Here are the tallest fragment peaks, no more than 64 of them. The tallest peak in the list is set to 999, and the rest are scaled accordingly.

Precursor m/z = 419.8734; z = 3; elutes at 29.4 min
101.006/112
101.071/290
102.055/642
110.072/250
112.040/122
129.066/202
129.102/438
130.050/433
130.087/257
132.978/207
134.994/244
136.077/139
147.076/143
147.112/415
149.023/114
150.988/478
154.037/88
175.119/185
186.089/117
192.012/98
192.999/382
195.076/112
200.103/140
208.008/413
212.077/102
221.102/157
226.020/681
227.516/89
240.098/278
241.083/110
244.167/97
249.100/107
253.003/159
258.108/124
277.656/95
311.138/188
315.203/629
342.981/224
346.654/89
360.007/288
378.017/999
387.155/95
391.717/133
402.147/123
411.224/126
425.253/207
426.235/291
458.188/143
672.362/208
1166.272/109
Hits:
* [+42.0106]-SEQAQTQQPAK - 0.95
Modified residues: acetylation on the N-terminus | Elemental formula: C51H84N16O21 | Monoisotopic mass: 1256.5997 Da | Precursor mass error: -1.1 ppm | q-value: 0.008 | From protein: MICOS complex subunit MIC10 (MIC10, Q96VH5) | Location: 2-12 | Organism: Saccharomyces cerevisiae | Observed mass: 1256.598 Da | Stretches of unproven order: E2-Q3, T6-Q8, P9-A10
Assignments: 101.071: imm(Q); 102.055: a1; 129.102: y1-H2O; 130.050: b1; 130.087: y1-NH3; 147.112: y1; 241.083: b2-H2O; 315.203: y3; 387.155: b3; 391.717: y7-H2O++; 425.253: y4-H2O; 426.235: y4-NH3; 458.188: b4; 672.362: y6

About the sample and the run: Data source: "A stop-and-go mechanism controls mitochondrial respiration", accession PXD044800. Biological source: Saccharomyces cerevisiae. Sample conditions: material: mitochondria. The digestion used trypsin. Spectrometer: Orbitrap Exploris 480.